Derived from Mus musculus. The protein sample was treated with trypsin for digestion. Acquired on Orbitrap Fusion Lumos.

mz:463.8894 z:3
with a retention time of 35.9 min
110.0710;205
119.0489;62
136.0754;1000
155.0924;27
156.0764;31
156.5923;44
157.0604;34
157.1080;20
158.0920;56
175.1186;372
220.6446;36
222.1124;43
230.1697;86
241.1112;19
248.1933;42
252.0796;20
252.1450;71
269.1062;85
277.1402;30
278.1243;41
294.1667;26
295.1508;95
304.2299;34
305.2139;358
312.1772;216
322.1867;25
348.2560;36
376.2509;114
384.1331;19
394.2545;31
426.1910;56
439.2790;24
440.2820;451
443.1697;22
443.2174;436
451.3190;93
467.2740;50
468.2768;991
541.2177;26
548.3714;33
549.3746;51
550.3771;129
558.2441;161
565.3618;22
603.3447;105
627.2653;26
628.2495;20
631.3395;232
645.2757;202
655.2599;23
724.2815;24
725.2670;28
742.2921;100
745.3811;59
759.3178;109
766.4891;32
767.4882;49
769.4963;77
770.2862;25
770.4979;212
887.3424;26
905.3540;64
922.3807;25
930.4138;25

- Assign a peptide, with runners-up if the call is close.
  (tmtpro)-YYNSDMHR
Confidence in the match: 99%

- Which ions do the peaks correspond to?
  Imm-Y	136.0754
b1	468.2768
a1	440.2820
y3	443.2174
y1	175.1186
tag ion	305.2139
b2	631.3395
y2	312.1772
Imm-H	110.0710
y5	645.2757
y4	558.2441
y6	759.3178
a2	603.3447
y6-NH3	742.2921
y2-NH3	295.1508
int(MH)	269.1062
y7-NH3	905.3540
b3	745.3811
y1-NH3	158.0920
y3-NH3	426.1910
y2^2+	156.5923
y3^2+	222.1124
y4-NH3	541.2177
y2-H2O	294.1667
y5-H2O	627.2653
y7	922.3807
b5-NH3	930.4138
y1-H2O	157.1080
y5-NH3	628.2495
int(MH-CO)	241.1112
int(DMH)	384.1331

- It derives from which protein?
  Spermidine synthase (Srm, Q64674), residues 278 to 285.

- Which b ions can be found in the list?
  b1, b2 and b3.

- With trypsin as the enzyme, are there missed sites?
  No missed sites.

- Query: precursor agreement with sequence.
  The expected m/z is 463.8895, making the error -0.3 ppm.